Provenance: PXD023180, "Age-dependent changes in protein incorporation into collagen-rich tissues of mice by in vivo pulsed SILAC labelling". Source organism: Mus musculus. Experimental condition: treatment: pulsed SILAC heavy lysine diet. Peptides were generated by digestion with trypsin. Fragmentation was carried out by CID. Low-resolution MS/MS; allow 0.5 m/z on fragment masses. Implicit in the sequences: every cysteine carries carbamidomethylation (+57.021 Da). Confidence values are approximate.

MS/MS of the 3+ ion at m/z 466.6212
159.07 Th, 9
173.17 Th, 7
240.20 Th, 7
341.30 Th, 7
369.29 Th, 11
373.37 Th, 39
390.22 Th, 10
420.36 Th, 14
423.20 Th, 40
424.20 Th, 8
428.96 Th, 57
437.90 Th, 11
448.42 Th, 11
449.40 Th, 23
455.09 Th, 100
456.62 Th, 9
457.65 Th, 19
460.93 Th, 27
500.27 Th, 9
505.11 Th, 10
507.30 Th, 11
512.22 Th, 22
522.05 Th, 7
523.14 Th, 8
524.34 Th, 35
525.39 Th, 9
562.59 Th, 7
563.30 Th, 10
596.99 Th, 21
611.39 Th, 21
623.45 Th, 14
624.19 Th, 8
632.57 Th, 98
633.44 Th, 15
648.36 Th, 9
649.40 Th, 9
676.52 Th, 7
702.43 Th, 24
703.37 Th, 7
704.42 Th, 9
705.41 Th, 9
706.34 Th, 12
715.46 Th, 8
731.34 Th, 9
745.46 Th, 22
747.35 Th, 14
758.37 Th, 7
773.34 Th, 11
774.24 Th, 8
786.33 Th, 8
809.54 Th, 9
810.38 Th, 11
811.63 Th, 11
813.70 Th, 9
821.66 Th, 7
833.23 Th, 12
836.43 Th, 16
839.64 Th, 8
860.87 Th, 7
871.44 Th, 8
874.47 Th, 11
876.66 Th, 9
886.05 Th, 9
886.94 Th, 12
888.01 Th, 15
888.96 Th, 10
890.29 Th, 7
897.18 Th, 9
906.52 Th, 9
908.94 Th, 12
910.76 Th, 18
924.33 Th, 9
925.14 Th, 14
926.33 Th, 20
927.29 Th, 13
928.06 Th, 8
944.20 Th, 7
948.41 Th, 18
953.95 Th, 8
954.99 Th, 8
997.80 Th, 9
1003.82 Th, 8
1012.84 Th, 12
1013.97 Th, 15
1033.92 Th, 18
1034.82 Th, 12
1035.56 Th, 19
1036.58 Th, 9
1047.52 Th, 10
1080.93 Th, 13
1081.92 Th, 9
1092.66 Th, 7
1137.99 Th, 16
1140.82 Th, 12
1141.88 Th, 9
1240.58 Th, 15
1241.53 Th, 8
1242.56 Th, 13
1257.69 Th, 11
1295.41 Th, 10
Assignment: K(+6.02)AALK(+6.02)TASDFISK(+6.02)
Match confidence: 99%
Modified residues: a heavy SILAC label on K1, a heavy SILAC label on K5 and a heavy SILAC label on K13
Calculated mass: 1396.8424 Da
Precursor error: -0.5 ppm
Share of listed intensity explained: 28%
Bond coverage: 8 of 12
Precursor neutral mass: 1396.842 Da
Order taken from the database: A3-L4, S8-D9, F10-I11, S12-K13
Peak assignments: 240.20 y2 | 500.27 y4 | 702.43 y6 | 773.34 y7 | 874.47 y8 | 437.90 y8²⁺ | 505.11 y9²⁺ | 596.99 y11²⁺ | 632.57 y12²⁺ | 390.22 b4 | 524.34 b5 | 428.96 y8-H2O²⁺ | 373.37 b4-NH3 | 623.45 b12²⁺ or y12-H2O²⁺ | 460.93 p-H2O³⁺ | 525.39 b5 13C | 703.37 y6 13C